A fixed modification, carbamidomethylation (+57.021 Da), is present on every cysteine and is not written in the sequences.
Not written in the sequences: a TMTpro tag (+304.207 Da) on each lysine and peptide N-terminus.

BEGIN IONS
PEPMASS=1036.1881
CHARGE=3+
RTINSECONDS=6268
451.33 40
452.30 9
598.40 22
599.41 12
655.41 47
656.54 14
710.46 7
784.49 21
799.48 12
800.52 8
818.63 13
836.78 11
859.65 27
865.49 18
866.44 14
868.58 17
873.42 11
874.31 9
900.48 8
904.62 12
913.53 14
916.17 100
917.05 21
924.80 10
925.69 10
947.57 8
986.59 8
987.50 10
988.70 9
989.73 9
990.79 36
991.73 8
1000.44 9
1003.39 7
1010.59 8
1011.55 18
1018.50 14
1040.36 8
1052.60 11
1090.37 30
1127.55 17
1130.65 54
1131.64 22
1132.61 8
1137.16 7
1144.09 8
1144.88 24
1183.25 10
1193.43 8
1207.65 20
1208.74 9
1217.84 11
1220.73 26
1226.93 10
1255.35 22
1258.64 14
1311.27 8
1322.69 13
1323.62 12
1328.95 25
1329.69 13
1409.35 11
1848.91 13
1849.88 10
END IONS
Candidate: FFSLTETPEDYTLMVDEEGFK
Estimated probability: 0.99
Modifications: only the fixed ones | Elemental formula: C130[13C]14H214N24[15N]4O45S | Mass error: +1.1 ppm | Explained intensity: 57% | Protein: Cytosolic arginine sensor for mTORC1 subunit 1 (CASTOR1, Q8WTX7) | Protein positions: 41-61 | Neutral mass: 3105.542 Da
Peaks accounted for: 451.33 y1 +K; 598.40 y2 +F; 655.41 y3 +G; 784.49 y4 +E; 913.53 y5 +E; 1127.55 y7 +VD; 1258.64 y8 +M; 818.63 y11²⁺ +YTL; 799.48 b4; 900.48 b5 +T; 1130.65 b7 +ET; 868.58 b12²⁺; 1848.91 b13 +L; 990.79 b14²⁺ +M; 1040.36 b15²⁺ +V; 1226.93 b18²⁺ +DEE; 1255.35 b19²⁺ +G; 1328.95 b20²⁺ +F; 1010.59 y6-H2O; 859.65 b12-H2O²⁺; 916.17 b13-H2O²⁺; 1011.55 b6-H2O or y6-NH3; 656.54 y3+i; 800.52 b4+i; 1131.64 b7+i; 1849.88 b13+i

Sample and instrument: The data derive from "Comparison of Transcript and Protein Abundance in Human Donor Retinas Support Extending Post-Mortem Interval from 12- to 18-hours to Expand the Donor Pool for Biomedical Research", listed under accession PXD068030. The sample was taken from Homo sapiens. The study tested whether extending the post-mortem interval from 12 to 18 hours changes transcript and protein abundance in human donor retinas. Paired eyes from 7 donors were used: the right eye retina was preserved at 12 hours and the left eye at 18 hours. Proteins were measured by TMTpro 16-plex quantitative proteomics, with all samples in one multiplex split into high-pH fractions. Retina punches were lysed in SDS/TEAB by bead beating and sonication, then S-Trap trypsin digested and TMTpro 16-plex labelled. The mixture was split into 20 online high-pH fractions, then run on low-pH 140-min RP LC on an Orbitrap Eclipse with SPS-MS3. Experimental condition: material: retina (macular punch inferior to fovea); mixed in multiplex: post-mortem interval 12 h and 18 h, 7 donors; fraction: high pH fraction 27% acetonitrile. Cleavage enzyme: trypsin. Spectra were acquired by CID fragmentation; the instrument was Orbitrap Eclipse. Low-resolution MS/MS; allow 0.5 m/z on fragment masses.